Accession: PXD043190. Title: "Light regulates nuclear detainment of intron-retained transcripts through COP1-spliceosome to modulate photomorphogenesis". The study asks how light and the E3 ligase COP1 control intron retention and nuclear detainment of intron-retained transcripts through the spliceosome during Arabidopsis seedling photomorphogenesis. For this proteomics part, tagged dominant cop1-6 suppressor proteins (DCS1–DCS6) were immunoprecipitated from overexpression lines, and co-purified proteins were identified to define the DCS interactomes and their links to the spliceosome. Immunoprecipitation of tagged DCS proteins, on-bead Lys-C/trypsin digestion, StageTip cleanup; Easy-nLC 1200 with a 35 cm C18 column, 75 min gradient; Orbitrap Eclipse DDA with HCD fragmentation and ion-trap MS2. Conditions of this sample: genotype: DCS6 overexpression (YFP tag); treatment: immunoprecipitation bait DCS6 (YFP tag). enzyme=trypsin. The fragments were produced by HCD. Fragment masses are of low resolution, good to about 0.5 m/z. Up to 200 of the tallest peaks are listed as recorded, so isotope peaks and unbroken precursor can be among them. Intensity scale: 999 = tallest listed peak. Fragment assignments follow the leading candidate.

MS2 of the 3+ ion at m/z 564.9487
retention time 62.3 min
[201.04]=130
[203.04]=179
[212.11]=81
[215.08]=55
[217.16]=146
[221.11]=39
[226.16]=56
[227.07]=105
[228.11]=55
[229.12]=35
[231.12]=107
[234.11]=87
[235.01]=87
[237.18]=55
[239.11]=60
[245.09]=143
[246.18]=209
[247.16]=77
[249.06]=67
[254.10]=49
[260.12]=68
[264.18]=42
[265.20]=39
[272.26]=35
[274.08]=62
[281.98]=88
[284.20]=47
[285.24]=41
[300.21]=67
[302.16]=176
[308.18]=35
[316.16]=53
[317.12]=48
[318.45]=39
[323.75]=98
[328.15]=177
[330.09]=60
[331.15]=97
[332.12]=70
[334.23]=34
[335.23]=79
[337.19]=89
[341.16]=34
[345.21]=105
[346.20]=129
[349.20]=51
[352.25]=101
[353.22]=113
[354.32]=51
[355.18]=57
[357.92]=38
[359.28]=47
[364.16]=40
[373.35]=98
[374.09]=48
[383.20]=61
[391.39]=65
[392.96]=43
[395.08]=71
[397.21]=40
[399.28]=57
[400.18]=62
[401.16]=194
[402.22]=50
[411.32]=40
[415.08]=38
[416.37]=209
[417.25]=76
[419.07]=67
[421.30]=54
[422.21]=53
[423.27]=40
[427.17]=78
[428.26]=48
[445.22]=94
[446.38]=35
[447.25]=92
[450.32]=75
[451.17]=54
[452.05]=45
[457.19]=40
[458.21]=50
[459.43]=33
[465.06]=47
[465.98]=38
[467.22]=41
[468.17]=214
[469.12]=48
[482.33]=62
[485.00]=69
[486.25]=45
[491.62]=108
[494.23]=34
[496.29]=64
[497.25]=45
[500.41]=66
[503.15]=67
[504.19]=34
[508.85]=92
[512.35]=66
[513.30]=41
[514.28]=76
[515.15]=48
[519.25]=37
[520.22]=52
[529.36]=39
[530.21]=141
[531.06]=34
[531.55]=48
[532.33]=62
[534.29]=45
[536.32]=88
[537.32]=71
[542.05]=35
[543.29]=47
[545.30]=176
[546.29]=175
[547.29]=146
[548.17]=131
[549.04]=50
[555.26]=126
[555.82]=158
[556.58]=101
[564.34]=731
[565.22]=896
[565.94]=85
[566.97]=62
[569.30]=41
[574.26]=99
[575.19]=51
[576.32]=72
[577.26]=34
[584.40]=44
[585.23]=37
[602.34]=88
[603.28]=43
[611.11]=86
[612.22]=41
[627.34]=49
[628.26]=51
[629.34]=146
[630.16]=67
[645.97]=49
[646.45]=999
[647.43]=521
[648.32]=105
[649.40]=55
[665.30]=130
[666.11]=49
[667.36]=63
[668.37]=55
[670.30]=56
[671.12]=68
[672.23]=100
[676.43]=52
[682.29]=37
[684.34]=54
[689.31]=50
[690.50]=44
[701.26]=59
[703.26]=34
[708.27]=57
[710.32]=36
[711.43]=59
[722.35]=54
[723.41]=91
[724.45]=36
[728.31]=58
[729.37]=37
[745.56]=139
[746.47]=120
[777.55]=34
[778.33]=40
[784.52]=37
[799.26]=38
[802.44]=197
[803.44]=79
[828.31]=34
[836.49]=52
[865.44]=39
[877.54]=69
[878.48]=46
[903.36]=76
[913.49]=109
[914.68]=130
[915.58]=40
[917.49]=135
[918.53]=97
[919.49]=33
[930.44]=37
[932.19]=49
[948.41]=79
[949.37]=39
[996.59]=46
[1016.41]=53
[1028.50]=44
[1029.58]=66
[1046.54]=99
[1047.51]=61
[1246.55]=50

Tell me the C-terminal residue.
That is lysine (K).

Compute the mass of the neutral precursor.
Taking the proton mass 1.00728 off the m/z and then multiplying by 3 gives 1691.824 Da.

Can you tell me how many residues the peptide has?
Number of residues: 16.

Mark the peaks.
246.18: y2+ +VK; 345.21: y3+ +V; 416.37: y4+ +A; 545.30: y5+ +E; 646.45: y6+ +T; 323.75: y6++; 745.56: y7+ +V; 373.35: y7++; 802.44: y8+ +G; 917.49: y9+ +D; 1046.54: y10+ +E; 203.04: b2+ +DS; 300.21: b3+ +P; 447.25: b4+ +F; 948.41: b9+; 530.21: b5-H2O+; 629.34: b6-H2O+ or y6-NH3+; 417.25: y4+ iso1; 531.06: b5-H2O+ iso1; 647.43: y6+ iso1; 803.44: y8+ iso1; 918.53: y9+ iso1; 949.37: b9+ iso1

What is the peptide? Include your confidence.
DSPFTVEDGVTEAVVK, secure

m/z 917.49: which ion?
m/z 917.49 represents y9+, namely the last 9 residues (DGVTEAVVK), charge 1+.